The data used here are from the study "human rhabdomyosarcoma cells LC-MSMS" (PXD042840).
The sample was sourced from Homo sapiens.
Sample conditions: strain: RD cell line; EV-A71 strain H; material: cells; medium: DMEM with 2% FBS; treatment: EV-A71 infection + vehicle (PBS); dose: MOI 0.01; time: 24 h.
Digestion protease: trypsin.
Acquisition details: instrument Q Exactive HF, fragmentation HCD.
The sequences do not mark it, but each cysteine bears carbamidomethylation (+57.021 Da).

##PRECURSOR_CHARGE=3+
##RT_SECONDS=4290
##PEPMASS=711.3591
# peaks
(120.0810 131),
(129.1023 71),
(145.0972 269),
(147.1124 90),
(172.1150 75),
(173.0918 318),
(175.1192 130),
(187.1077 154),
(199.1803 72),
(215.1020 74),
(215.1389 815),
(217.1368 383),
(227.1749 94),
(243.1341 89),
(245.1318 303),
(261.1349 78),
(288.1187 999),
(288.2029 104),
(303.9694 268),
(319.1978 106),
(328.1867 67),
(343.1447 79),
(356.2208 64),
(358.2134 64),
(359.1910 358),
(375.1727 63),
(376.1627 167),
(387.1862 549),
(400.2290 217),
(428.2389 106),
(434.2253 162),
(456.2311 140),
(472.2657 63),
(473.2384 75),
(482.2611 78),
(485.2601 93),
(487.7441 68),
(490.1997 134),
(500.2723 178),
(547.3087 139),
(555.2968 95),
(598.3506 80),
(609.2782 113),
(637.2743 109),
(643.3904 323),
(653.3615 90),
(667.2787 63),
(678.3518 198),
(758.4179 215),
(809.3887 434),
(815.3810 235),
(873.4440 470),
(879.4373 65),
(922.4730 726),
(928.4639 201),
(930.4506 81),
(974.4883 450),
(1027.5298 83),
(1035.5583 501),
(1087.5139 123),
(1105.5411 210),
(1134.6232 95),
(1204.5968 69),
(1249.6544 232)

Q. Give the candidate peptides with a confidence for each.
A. {"MLLDPMGGIVMTN(deam)DGNAILR": "99%"}

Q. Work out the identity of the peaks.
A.
mz,ion
175.12,y1
217.14,a2
245.13,b2
288.20,y2
343.14,internal PMGG
358.21,b3
456.23,internal PMGGI
473.24,b4
487.74,y9(2+)
555.30,internal PMGGIV
643.39,y6
758.42,y7
815.38,b8
873.44,y8
928.46,b9
974.49,y9
1027.53,b10
1087.51,y10-H2O
1105.54,y10
1204.60,y11

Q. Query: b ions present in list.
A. b2, b3, b4, b8, b9 and b10.